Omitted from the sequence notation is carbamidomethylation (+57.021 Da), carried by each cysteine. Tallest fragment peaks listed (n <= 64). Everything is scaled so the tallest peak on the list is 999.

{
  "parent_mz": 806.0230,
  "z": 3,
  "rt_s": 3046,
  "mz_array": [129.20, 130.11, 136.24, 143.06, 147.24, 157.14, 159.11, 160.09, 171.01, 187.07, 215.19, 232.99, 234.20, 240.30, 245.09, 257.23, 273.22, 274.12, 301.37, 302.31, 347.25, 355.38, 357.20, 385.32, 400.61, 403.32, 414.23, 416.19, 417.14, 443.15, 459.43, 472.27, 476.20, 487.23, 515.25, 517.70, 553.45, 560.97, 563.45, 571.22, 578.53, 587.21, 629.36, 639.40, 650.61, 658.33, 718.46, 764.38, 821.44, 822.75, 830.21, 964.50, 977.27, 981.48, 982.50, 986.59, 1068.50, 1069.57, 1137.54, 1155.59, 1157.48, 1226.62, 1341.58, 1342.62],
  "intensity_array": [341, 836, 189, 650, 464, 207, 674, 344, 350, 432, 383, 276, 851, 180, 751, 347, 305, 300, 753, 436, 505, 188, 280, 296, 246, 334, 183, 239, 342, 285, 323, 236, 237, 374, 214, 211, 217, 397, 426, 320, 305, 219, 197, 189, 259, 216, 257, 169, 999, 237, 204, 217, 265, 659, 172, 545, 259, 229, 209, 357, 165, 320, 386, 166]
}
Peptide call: GLMTWSVNWDASSCGNSSELSK
Estimated confidence: 99%
Modifications: only the fixed ones | Monoisotopic mass: 2415.0471 Da | Share of listed intensity explained: 40% | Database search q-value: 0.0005 | Neutral mass: 2415.047 Da | Residues the ladder does not order: G1-T4, W5-W9, G15-S17
Fragment matches: 129.20 [y1-H2O], 147.24 [y1], 159.11 [W immonium], 234.20 [y2], 347.25 [y3], 385.32 [b4-H2O], 403.32 [b4], 476.20 [y4], 563.45 [y5], 578.53 [y11^2], 658.33 [b6-H2O], 718.46 [b13^2], 764.38 [y7 or y14^2], 821.44 [y8], 964.50 [y9-NH3], 981.48 [y9], 982.50 [y9 13C], 1068.50 [y10], 1137.54 [y11-H2O], 1155.59 [y11], 1226.62 [y12], 1341.58 [y13], 1342.62 [y13 13C]

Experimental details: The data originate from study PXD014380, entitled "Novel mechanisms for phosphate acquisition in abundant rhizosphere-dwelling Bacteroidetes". Source organism: Flavobacterium sp. 316. Experimental condition: strain: DSM2064 (UW101); treatment: phosphate replete; dose: 1.4 mM KH2PO4; medium: Minimal A medium with glucose. Digestion: trypsin. Recorded on Orbitrap Fusion ETD. Fragment tolerance: 0.5 m/z.